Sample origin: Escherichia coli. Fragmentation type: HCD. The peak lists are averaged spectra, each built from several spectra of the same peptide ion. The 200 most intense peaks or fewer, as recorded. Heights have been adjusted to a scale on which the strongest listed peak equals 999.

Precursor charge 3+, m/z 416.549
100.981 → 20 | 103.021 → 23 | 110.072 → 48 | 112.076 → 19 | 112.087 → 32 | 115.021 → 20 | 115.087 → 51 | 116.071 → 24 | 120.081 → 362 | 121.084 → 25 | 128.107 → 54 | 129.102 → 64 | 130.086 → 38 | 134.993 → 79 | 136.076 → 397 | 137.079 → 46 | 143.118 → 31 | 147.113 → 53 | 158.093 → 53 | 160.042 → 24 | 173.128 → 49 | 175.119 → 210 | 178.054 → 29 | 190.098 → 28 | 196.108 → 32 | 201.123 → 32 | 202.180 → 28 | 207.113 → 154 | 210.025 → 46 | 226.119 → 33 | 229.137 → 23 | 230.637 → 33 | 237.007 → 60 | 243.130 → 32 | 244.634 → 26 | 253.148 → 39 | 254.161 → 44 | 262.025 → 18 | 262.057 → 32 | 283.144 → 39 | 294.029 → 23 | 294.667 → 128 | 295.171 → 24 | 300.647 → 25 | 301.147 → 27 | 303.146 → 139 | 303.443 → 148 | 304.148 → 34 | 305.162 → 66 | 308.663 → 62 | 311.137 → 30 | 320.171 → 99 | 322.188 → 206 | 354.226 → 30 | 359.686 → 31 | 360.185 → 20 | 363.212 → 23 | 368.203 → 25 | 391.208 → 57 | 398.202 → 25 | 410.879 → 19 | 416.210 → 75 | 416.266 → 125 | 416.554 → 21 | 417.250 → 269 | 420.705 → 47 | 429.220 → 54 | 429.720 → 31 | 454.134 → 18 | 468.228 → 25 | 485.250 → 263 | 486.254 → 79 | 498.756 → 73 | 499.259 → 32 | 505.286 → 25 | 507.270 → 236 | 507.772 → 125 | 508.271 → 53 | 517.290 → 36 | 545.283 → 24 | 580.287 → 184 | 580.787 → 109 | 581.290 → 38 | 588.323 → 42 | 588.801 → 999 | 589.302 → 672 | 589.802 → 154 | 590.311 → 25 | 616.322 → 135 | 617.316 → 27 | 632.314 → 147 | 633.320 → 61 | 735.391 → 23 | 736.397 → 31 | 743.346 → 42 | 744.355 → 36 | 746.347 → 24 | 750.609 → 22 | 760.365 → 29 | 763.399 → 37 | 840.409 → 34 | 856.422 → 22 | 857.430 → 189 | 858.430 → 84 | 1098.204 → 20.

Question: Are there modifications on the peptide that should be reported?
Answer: Yes. The peptide carries the following: methylation on the N-terminus.

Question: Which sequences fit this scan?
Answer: (+14.02)-GYRPQFYFR
ID confidence: 99%

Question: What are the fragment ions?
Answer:
y8 2+ 588.801
y8 2+ M+1 589.302
immonium Y 136.076
immonium F 120.081
y3 485.250
y7 2+ 507.270
y1 175.119
y2 322.188
y6 857.430
y8-NH3 2+ 580.287
a2 207.113
y8 2+ M+2 589.802
y4 632.314
b5 616.322
y7 2+ M+1 507.772
y8-NH3 2+ M+1 580.787
YR internal 320.171
y6 M+1 858.430
y3 M+1 486.254
y7-NH3 2+ 498.756
y2-NH3 305.162
b5 2+ 308.663
y4 M+1 633.320
b3 391.208
y6 2+ 429.220
y1-NH3 158.093
y7 2+ M+2 508.271
y6-NH3 2+ 420.705
immonium Y M+1 137.079
RP internal 254.161
y5-NH3 743.346
a5 588.323
FY-CO internal 283.144
y8-NH3 2+ M+2 581.290
b6 763.399
y5-NH3 M+1 744.355
y6-NH3 840.409
PQ internal 226.119
y7-NH3 2+ M+1 499.259
immonium R-NH3 112.087
y3 2+ 243.130
b3 2+ 196.108
y6 2+ M+1 429.720
FY internal 311.137
b5 M+1 617.316
b4 2+ 244.634
immonium F M+1 121.084
y3-NH3 468.228
y8 2+ M+3 590.311
YRPQ internal 545.283
a6 735.391
a3 363.212
parent 3+ 416.554
parent-NH3 3+ 410.879